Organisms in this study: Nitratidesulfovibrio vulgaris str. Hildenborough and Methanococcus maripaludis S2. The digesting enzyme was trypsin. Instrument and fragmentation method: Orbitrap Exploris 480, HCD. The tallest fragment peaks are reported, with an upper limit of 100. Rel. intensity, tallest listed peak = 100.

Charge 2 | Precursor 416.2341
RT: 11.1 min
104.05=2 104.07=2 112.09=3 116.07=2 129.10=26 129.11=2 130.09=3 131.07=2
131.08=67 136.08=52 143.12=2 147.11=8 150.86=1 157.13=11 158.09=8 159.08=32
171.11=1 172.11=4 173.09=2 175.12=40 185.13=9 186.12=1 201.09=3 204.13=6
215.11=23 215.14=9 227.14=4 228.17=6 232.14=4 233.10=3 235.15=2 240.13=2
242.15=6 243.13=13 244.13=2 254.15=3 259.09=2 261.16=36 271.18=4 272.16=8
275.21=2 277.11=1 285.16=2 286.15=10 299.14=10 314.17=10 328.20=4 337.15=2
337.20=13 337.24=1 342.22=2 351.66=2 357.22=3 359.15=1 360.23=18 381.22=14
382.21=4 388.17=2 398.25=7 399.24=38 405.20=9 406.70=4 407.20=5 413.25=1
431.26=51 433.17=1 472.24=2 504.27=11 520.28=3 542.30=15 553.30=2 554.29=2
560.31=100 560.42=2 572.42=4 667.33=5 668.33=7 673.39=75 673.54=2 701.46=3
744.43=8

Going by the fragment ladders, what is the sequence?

Precursor at m/z 416.2341 and 2+, hence neutral mass 830.454 Da.

Take water plus a proton (19.018) as the start and read the y series from the C-terminus:
y1 147.11: +128.09 = K
y2 204.13: +57.02 = G
y3 261.16: +57.03 = G
y4 360.23: +99.07 = V
y5 431.26: +71.03 = A
y6 560.31: +129.05 = E
y7 673.39: +113.08 = L/I
y8 744.43: +71.04 = A
Last y ion to MH+: 87.03 = S

b ladder, starting at 1.007 for a proton, read from the N-terminus:
b2 159.08: +158.07 = tentatively A + S, or G + T, order unknown
b3 272.16: +113.08 = L/I
b5 472.24: +200.08 = tentatively A + E, or C + P, order unknown

The match is the peptide SAIEAVGGK. Its calculated mass is 830.450 Da. Telling L from I takes more than these masses.

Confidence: 0.99
Ions assigned:
- 147.11: y1+
- 204.13: y2+
- 261.16: y3+
- 360.23: y4+
- 431.26: y5+
- 560.31: y6+
- 673.39: y7+
- 337.20: y7++
- 744.43: y8+
- 159.08: b2+
- 272.16: b3+
- 472.24: b5+
- 129.10: y1-H2O+
- 130.09: y1-NH3+
- 186.12: y2-H2O+
- 244.13: y3-NH3+
- 542.30: y6-H2O+
- 254.15: b3-H2O+
- 553.30: b6-H2O+
- 131.08: a2+
- 143.12: int AV-CO
- 157.13: int AI-CO
- 171.11: int AV
- 173.09: int EA-CO
- 185.13: int AI
- 201.09: int EA
- 215.14: int IE-CO
- 243.13: int IE
- 285.16: int AVGG
- 314.17: int AIE